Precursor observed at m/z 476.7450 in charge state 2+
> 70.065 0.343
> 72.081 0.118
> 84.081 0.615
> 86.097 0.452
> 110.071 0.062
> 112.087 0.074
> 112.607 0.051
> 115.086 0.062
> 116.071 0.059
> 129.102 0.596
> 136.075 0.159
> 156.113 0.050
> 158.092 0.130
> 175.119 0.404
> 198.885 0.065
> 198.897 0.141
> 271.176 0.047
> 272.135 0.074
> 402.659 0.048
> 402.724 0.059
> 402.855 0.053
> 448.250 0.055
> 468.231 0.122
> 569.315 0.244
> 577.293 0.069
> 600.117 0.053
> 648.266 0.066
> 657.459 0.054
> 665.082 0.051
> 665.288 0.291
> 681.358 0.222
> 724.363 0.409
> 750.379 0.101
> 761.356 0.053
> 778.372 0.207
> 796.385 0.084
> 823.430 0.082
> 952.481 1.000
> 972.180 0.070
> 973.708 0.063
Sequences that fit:
* RDETYLR (prob. 98%)
Mods: none
Formula: C40H65N13O14
Theoretical neutral mass: 951.4774 Da
Mass error: -2.0 ppm
Bonds covered: 4 of 6
Neutral mass: 951.475 Da
Peak labels: [(952.481, "precursor"), (86.097, "imm(L/I)"), (175.119, "y1"), (665.288, "b5"), (681.358, "y5"), (778.372, "b6"), (136.075, "imm(Y)"), (158.092, "y1-NH3"), (468.231, "precursor-NH3²⁺"), (750.379, "a6"), (796.385, "y6"), (272.135, "b2"), (112.087, "imm(R-NH3)"), (648.266, "b5-NH3"), (271.176, "y2-NH3")]
Likely co-fragmented peptide: KVFETATR, charge 2, m/z 476.27; its peaks: y4 448.250, y5 577.293, y6 724.363, y7 823.430

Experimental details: Species sampled: Schistosoma mansoni. Sample conditions: material: esophageal fragment of adult worm; time: adult, 45 days after mouse infection. The peptides result from digestion with trypsin. MS instrument: Q Exactive HF.